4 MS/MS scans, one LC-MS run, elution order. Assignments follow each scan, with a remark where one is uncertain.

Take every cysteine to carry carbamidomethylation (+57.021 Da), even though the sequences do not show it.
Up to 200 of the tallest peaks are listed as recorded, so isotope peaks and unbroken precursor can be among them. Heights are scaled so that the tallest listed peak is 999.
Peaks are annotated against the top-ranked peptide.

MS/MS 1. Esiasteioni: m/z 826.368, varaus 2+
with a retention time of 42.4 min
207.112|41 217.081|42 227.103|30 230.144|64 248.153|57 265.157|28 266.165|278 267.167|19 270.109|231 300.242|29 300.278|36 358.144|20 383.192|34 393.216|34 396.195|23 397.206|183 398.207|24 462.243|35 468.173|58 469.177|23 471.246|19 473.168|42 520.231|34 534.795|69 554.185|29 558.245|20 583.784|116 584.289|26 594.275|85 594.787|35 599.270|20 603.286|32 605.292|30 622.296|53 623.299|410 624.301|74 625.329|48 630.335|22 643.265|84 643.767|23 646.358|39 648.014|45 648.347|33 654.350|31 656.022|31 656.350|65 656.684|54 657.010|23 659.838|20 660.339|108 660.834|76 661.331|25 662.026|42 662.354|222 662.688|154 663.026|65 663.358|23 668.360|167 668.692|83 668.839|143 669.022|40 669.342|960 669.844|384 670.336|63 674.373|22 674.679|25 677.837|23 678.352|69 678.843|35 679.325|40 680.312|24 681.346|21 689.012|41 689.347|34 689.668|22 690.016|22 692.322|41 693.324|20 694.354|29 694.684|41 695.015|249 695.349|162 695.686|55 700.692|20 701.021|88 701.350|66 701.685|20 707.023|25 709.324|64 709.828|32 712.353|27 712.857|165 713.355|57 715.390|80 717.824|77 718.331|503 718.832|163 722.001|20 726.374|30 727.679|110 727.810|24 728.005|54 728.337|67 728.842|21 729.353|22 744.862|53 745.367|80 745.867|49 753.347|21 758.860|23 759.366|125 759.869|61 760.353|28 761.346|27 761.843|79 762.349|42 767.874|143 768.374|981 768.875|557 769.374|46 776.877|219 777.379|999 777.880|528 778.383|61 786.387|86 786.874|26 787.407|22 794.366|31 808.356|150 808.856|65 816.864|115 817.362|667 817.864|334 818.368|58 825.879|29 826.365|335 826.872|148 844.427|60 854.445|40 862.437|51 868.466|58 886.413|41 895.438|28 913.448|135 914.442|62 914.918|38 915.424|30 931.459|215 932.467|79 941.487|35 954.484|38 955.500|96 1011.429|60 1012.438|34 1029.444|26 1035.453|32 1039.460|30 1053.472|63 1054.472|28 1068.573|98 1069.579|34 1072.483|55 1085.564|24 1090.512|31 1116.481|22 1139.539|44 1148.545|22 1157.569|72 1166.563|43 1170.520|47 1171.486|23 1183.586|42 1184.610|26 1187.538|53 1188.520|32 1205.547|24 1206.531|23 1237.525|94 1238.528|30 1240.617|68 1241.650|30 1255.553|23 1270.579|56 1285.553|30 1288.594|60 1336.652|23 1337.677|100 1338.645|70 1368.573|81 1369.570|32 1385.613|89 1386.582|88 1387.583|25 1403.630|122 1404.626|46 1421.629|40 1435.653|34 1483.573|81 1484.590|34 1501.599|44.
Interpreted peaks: 217.081 -> b2; 227.103 -> PE internal; 248.153 -> y2-H2O; 266.165 -> y2; 267.167 -> y2 isotope; 270.109 -> PGD internal; 358.144 -> PEM internal; 383.192 -> PGDL internal; 397.206 -> y3; 398.207 -> y3 isotope; 468.173 -> b5-H2O; 469.177 -> b5-H2O isotope; 473.168 -> PEMD internal; 534.795 -> y9-H3PO4++; 583.784 -> y9++; 584.289 -> y9++ isotope; 599.270 -> b6; 605.292 -> y5-H2O; 623.299 -> y5; 624.301 -> y5 isotope; 646.358 -> PGDLTR[Label:13C(6)] internal; 669.342 -> y12-H3PO4++; 669.844 -> y12-H3PO4++ isotope; 692.322 -> y6-H3PO4; 693.324 -> y6-H3PO4 isotope; 709.324 -> y12-H2O++; 709.828 -> y12-H2O++ isotope; 712.857 -> y13-H3PO4++; 713.355 -> y13-H3PO4++ isotope; 718.331 -> y12++; 718.832 -> y12++ isotope; 753.347 -> y13-NH3++; 761.843 -> y13++; 762.349 -> y13++ isotope; 777.379 -> precursor-H3PO4++; 777.880 -> precursor-H3PO4++ isotope; 778.383 -> precursor-H3PO4++ 2nd isotope; 817.362 -> precursor-H2O++; 817.864 -> precursor-H2O++ isotope; 818.368 -> precursor-H2O++ 2nd isotope; 826.365 -> precursor++; 826.872 -> precursor++ isotope; 844.427 -> b8-H2O; 854.445 -> y7-H3PO4; 862.437 -> b8; 931.459 -> b9-H3PO4; 932.467 -> b9-H3PO4 isotope; 955.500 -> y8-H3PO4; 1011.429 -> b9-H2O; 1012.438 -> b9-H2O isotope; 1029.444 -> b9; 1035.453 -> y8-H2O; 1053.472 -> y8; 1054.472 -> y8 isotope; 1068.573 -> y9-H3PO4; 1069.579 -> y9-H3PO4 isotope; 1148.545 -> y9-H2O; 1157.569 -> b11-H3PO4; 1166.563 -> y9; 1183.586 -> y10-H3PO4; 1237.525 -> b11-H2O; 1238.528 -> b11-H2O isotope; 1240.617 -> y11-H3PO4; 1255.553 -> b11; 1288.594 -> b12-H3PO4; 1337.677 -> y12-H3PO4; 1368.573 -> b12-H2O; 1369.570 -> b12-H2O isotope; 1386.582 -> b12; 1387.583 -> b12 isotope; 1403.630 -> b13-H3PO4; 1404.626 -> b13-H3PO4 isotope; 1435.653 -> y12; 1483.573 -> b13-H2O; 1501.599 -> b13
Putative peptide: ESPGDLTR[Label:13C(6)]S[Phospho]PEMDK[Label:2H(4)] - confident

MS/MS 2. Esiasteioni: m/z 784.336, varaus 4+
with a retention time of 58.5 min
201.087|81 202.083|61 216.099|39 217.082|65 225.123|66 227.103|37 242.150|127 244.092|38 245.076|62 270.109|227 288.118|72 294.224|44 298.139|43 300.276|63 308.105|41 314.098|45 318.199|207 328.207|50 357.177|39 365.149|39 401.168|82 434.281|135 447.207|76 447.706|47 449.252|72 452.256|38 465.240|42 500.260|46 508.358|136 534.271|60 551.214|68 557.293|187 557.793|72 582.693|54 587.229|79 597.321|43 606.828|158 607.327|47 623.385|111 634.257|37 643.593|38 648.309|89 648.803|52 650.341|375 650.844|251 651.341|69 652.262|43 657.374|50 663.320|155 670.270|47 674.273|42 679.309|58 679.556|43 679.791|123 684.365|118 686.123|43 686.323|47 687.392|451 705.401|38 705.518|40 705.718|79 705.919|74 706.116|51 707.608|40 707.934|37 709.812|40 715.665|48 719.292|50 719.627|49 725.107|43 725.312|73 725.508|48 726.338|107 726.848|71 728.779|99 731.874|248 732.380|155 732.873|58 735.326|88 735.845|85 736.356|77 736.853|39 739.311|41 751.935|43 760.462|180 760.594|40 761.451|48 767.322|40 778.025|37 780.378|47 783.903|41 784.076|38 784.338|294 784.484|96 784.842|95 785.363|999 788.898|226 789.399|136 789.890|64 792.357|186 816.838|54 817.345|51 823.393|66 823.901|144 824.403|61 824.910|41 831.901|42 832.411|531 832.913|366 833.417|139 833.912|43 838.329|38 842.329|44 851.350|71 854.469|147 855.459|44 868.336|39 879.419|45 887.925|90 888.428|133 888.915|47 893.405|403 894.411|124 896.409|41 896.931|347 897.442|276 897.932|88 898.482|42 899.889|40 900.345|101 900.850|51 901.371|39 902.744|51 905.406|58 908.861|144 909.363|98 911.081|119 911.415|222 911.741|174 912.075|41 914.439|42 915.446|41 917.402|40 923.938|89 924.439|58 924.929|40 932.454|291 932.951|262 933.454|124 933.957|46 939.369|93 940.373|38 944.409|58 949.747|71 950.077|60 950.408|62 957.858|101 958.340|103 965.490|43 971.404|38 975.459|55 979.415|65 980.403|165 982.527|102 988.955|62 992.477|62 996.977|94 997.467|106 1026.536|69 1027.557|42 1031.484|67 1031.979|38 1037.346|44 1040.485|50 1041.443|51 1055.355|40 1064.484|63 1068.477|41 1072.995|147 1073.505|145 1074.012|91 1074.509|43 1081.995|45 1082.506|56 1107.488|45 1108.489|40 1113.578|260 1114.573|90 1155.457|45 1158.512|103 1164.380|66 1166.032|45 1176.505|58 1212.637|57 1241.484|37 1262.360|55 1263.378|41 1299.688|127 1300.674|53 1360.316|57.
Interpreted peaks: 270.109 -> b3-H2O; 288.118 -> b3; 294.224 -> y2; 365.149 -> SNY internal; 449.252 -> y7++; 508.358 -> y4; 557.293 -> y9++; 557.793 -> y9++ isotope; 606.828 -> y10++; 607.327 -> y10++ isotope; 623.385 -> y5; 650.341 -> y11++; 650.844 -> y11++ isotope; 651.341 -> y11++ 2nd isotope; 670.270 -> b7-H3PO4; 731.874 -> y12++; 732.380 -> y12++ isotope; 780.378 -> y13-NH3++; 784.338 -> precursor++++; 788.898 -> y13++; 789.399 -> y13++ isotope; 823.901 -> y14-NH3++; 824.403 -> y14-NH3++ isotope; 824.910 -> y14-NH3++ 2nd isotope; 832.411 -> y14++; 832.913 -> y14++ isotope; 833.417 -> y14++ 2nd isotope; 833.912 -> y14++ 3rd isotope; 887.925 -> y15-H2O++; 888.428 -> y15-NH3++; 896.931 -> y15++; 917.402 -> y24+++; 923.938 -> y16-NH3++; 924.439 -> y16-NH3++ isotope; 932.454 -> y16++; 932.951 -> y16++ isotope; 933.454 -> y16++ 2nd isotope; 933.957 -> y16++ 3rd isotope; 949.747 -> y25+++; 950.077 -> y25+++ isotope; 950.408 -> y25+++ 2nd isotope; 996.977 -> y17++; 1026.536 -> y8; 1031.484 -> y18-H2O++; 1031.979 -> y18-H2O++ isotope; 1037.346 -> b10-H2O; 1040.485 -> y18++; 1055.355 -> b10; 1081.995 -> y19-H2O++; 1113.578 -> y9; 1114.573 -> y9 isotope; 1212.637 -> y10; 1299.688 -> y11
Putative peptide: GTEPST[Phospho]DGETSEAESNYSVSEHHDTILR[Label:13C(6)] - doubtful; GTEPS[Phospho]TDGETSEAESNYSVSEHHDTILR[Label:13C(6)] - doubtful; GTEPSTDGETS[Phospho]EAESNYSVSEHHDTILR[Label:13C(6)] - doubtful; GT[Phospho]EPSTDGETSEAESNYSVSEHHDTILR[Label:13C(6)] - doubtful
Too few site-determining ions to place the modification firmly.

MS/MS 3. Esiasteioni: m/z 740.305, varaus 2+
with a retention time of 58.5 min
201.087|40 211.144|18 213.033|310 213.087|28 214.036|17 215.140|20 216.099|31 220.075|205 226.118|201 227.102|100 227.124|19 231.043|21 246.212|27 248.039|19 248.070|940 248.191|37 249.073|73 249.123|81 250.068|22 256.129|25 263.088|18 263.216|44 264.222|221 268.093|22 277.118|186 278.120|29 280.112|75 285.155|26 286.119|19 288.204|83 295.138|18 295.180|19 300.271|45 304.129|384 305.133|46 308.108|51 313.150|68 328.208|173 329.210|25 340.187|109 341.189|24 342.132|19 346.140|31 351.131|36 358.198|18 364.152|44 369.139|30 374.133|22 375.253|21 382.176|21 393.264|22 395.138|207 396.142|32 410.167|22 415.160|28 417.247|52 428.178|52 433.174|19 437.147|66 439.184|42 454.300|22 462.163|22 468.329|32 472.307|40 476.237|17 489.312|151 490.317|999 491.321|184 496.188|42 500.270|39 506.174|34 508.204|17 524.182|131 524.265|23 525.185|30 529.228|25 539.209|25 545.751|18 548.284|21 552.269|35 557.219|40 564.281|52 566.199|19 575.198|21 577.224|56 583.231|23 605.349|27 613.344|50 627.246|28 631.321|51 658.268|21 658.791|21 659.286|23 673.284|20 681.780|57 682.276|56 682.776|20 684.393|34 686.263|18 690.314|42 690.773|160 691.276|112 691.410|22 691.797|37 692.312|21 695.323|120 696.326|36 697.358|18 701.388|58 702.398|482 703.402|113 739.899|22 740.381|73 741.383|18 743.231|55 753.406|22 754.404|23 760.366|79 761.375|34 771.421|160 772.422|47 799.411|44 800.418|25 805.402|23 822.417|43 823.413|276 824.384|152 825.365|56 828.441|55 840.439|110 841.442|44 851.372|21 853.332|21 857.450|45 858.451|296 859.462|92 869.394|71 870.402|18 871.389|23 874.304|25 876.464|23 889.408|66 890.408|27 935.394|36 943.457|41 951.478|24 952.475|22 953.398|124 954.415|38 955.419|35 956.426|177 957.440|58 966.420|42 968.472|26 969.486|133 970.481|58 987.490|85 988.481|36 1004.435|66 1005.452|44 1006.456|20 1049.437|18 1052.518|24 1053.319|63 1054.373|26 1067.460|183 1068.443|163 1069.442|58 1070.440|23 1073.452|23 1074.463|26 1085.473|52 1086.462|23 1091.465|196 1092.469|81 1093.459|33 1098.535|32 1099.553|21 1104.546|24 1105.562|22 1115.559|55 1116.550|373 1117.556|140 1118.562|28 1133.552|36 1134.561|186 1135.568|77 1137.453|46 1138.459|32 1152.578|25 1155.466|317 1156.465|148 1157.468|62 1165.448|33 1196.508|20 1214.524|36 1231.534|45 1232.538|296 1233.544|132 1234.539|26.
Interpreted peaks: 213.087 -> PD internal; 220.075 -> a2; 227.102 -> PE internal; 246.212 -> y2-H2O; 248.070 -> b2; 249.073 -> b2 isotope; 249.123 -> FE-CO internal; 264.222 -> y2; 277.118 -> FE internal; 278.120 -> FE internal isotope; 280.112 -> CF-CO internal; 308.108 -> CF internal; 340.187 -> PEL internal; 341.189 -> PEL internal isotope; 342.132 -> DPE internal; 346.140 -> FES-H2O internal; 364.152 -> FES internal; 375.253 -> y3-H2O; 393.264 -> y3; 395.138 -> b3; 396.142 -> b3 isotope; 437.147 -> CFE internal; 439.184 -> PDPE internal; 472.307 -> y4-H2O; 490.317 -> y4; 491.321 -> y4 isotope; 496.188 -> a4; 506.174 -> b4-H2O; 524.182 -> b4; 525.185 -> b4 isotope; 552.269 -> PDPEL internal; 605.349 -> y5; 684.393 -> y6-H2O; 702.398 -> y6; 703.402 -> y6 isotope; 771.421 -> y7-H3PO4; 772.422 -> y7-H3PO4 isotope; 858.451 -> y8-H3PO4; 859.462 -> y8-H3PO4 isotope; 869.394 -> y7; 870.402 -> y7 isotope; 956.426 -> y8; 987.490 -> y9-H3PO4; 1067.460 -> y9-H2O; 1068.443 -> y9-NH3; 1069.442 -> y9-NH3 isotope; 1070.440 -> y9-NH3 2nd isotope; 1085.473 -> y9; 1134.561 -> y10-H3PO4; 1135.568 -> y10-H3PO4 isotope; 1214.524 -> y10-H2O; 1232.538 -> y10; 1233.544 -> y10 isotope; 1234.539 -> y10 2nd isotope
Putative peptide: SCFESS[Phospho]PDPELK[Label:2H(4)] - confident

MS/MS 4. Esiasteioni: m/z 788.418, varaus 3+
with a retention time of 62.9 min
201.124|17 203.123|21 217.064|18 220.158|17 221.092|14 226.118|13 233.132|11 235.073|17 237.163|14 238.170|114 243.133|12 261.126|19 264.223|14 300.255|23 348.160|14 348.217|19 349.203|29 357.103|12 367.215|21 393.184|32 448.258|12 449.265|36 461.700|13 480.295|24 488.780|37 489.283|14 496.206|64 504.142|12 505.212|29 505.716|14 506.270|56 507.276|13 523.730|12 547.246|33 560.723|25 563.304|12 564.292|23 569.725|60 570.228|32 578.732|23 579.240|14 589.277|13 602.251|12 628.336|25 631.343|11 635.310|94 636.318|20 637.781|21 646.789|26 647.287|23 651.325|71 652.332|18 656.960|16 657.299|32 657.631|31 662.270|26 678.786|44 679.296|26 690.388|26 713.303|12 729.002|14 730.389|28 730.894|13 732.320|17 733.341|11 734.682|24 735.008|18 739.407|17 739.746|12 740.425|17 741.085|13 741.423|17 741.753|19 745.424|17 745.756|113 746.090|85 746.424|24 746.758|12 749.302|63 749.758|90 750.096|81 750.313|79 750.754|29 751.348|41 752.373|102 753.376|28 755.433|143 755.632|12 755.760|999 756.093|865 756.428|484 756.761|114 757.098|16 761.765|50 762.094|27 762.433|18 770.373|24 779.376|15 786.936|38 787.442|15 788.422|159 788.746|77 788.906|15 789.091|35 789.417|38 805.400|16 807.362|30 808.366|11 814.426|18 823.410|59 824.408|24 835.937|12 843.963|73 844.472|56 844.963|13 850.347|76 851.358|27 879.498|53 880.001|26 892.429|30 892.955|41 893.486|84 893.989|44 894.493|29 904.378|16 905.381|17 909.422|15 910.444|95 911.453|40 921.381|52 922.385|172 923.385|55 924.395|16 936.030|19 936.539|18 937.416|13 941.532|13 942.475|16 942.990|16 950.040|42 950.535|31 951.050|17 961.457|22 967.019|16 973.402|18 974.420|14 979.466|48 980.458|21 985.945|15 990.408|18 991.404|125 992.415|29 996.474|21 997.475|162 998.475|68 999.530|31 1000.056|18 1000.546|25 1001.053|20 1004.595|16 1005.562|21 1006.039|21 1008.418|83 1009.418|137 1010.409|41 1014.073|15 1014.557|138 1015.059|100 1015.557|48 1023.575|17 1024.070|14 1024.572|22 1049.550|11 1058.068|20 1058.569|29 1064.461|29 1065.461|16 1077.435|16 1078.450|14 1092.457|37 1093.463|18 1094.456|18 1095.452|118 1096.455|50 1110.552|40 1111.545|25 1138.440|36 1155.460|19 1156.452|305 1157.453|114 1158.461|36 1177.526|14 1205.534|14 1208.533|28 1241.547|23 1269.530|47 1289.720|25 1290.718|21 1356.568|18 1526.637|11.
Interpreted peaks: 203.123 -> b2-NH3; 220.158 -> y2-H2O; 238.170 -> y2; 349.203 -> y3-H2O; 367.215 -> y3; 448.258 -> R[Label:13C(6)]PST internal; 480.295 -> y4; 488.780 -> b9-H3PO4++; 489.283 -> b9-H3PO4++ isotope; 631.343 -> b12-H3PO4++; 730.389 -> b14-H3PO4++; 730.894 -> b14-H3PO4++ isotope; 755.760 -> precursor-H3PO4+++; 756.093 -> precursor-H3PO4+++ isotope; 756.428 -> precursor-H3PO4+++ 2nd isotope; 756.761 -> precursor-H3PO4+++ 3rd isotope; 770.373 -> b14-H2O++; 779.376 -> b14++; 788.422 -> precursor+++; 807.362 -> b7-H2O; 808.366 -> b7-H2O isotope; 814.426 -> b8-H3PO4; 835.937 -> b15++; 843.963 -> b16-H3PO4++; 844.472 -> b16-H3PO4++ isotope; 892.955 -> b16++; 893.486 -> b17-H3PO4++; 893.989 -> b17-H3PO4++ isotope; 894.493 -> b17-H3PO4++ 2nd isotope; 942.475 -> b17++; 950.040 -> b18-H3PO4++; 950.535 -> b18-H3PO4++ isotope; 967.019 -> y18-H3PO4++; 1004.595 -> y9; 1014.557 -> b19-H3PO4++; 1015.059 -> b19-H3PO4++ isotope; 1015.557 -> b19-H3PO4++ 2nd isotope; 1023.575 -> y19-H3PO4++; 1024.070 -> y19-H3PO4++ isotope; 1024.572 -> y19-H3PO4++ 2nd isotope; 1058.068 -> b20-H3PO4++; 1058.569 -> b20-H3PO4++ isotope; 1289.720 -> y12; 1290.718 -> y12 isotope
Putative peptide: GR[Label:13C(6)]LPNNS[Phospho]SR[Label:13C(6)]PSTPTINVLESK[Label:2H(4)] - tentative; GR[Label:13C(6)]LPNNSS[Phospho]R[Label:13C(6)]PSTPTINVLESK[Label:2H(4)] - tentative
Too few site-determining ions to place the modification firmly.

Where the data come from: Sample source (organism): Homo sapiens. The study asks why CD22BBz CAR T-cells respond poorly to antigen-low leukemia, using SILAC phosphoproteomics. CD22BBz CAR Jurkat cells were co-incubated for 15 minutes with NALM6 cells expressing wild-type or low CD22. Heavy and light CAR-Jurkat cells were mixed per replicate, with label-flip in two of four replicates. Conditions of this sample: strain: Jurkat (CD22BBz CAR clone) co-incubated with NALM6; material: cells; time: 15 min co-incubation; extract: phosphopeptides (TiO2 and Fe-NTA enrichment); fraction: high pH fraction 5. Digestion was done with trypsin. Data were collected with HCD fragmentation on Q Exactive HF-X.